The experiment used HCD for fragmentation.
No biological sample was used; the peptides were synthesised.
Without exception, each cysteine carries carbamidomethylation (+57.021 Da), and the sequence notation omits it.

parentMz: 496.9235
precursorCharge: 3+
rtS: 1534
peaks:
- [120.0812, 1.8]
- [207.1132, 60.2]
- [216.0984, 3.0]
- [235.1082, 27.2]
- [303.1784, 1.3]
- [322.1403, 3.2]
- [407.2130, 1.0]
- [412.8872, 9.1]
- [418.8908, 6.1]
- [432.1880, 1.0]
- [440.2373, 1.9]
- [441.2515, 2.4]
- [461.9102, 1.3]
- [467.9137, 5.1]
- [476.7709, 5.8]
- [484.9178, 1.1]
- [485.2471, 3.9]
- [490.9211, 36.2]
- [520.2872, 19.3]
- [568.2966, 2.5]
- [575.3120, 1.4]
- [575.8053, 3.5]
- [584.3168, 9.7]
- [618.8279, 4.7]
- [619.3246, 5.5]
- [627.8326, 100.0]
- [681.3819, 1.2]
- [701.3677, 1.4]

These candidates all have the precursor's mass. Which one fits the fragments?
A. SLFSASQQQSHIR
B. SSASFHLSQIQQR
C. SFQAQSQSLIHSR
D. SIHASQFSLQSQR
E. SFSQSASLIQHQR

Option: E; peptide: SFSQSASLIQHQR. The number of matched b and y ions is 1 for A, 2 for B, 3 for C, 2 for D and 12 for E.

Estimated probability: 0.99
Identified fragments: 120.0812 is F immonium, 207.1132 is a(2), 216.0984 is internal SQ, 235.1082 is b(2), 303.1784 is y(2), 322.1403 is b(3), 418.8908 is y(11)+++, 432.1880 is b(4)-H2O, 440.2373 is y(3), 441.2515 is y(7)++, 467.9137 is y(12)+++, 476.7709 is y(8)++, 490.9211 is prec-H2O+++, 520.2872 is y(9)++, 568.2966 is y(4), 575.3120 is y(10)-H2O++, 575.8053 is y(10)-NH3++, 584.3168 is y(10)++, 618.8279 is y(11)-H2O++, 619.3246 is y(11)-NH3++, 627.8326 is y(11)++, 681.3819 is y(5), 701.3677 is y(12)++